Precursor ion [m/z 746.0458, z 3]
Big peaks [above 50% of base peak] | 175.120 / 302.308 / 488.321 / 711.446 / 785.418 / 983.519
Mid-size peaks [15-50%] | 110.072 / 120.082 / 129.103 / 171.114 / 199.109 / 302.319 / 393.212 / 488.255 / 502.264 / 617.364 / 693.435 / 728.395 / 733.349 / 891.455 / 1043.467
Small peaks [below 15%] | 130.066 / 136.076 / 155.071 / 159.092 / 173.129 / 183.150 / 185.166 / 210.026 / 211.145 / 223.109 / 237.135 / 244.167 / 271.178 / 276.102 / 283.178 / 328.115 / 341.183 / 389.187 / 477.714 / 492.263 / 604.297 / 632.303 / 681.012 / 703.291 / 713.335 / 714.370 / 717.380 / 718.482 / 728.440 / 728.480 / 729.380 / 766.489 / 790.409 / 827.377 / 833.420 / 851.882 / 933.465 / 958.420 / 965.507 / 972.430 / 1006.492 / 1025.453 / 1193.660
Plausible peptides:
  VASDSQDPTAAPLPTPSVPETR (fairly high, 90%)
Elemental formula: C95H154N26O36; Precursor mass error: +6.1 ppm; Explained intensity: 29%
Matched peaks: 171.114 [b2], 175.120 [y1], 341.183 [int PTAA], 393.212 [y7^2], 492.263 [y9^2], 502.264 [y4], 703.291 [b7], 785.418 [y7], 965.507 [y9-H2O], 972.430 [b10], 983.519 [y9], 1025.453 [b11-H2O], 1043.467 [b11], 1193.660 [y11]

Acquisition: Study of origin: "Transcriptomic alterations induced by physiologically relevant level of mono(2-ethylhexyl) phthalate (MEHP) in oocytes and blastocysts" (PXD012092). The analysed material came from Bos taurus. Experimental condition: material: in vitro matured oocytes (pool of 200). The protease used was trypsin. MS instrument: Q Exactive.